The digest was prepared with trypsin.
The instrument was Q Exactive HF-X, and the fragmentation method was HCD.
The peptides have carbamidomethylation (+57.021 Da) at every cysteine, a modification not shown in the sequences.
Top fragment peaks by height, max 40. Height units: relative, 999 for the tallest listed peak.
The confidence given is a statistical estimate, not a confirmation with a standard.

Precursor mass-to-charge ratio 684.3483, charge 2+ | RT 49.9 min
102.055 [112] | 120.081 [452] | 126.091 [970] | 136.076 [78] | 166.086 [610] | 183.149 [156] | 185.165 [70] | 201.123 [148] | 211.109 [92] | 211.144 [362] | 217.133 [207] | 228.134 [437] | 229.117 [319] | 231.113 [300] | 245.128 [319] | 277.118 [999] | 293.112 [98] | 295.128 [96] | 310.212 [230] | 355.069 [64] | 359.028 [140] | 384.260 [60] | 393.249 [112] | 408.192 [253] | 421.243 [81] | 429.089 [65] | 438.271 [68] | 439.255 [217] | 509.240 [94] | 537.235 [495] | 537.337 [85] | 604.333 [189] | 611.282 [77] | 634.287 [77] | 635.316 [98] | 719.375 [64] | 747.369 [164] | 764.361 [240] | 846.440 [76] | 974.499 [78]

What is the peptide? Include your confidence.
GK(+42.01)PFYEPLVEF, 99%

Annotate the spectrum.
102.055 → Imm-E
120.081 → Imm-F
126.091 → Imm-K(ac)-NH3
136.076 → Imm-Y
166.086 → y1
211.109 → b2-NH3
228.134 → b2
277.118 → y2-H2O
295.128 → y2
310.212 → internal PLV
408.192 → internal PFY
439.255 → internal EPLV
537.235 → internal PFYE
604.333 → y5
634.287 → internal PFYEP
635.316 → b5
747.369 → internal PFYEPL
764.361 → b6
974.499 → b8

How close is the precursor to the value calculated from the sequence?
The deviation from the calculated m/z of 684.3477 is +0.8 ppm.

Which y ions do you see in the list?
y1, y2 and y5.

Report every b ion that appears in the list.
b2, b5, b6 and b8.

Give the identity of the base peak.
That peak, m/z 277.118, is y2-H2O: the last 2 residues (EF), charge 1+ after loss of water.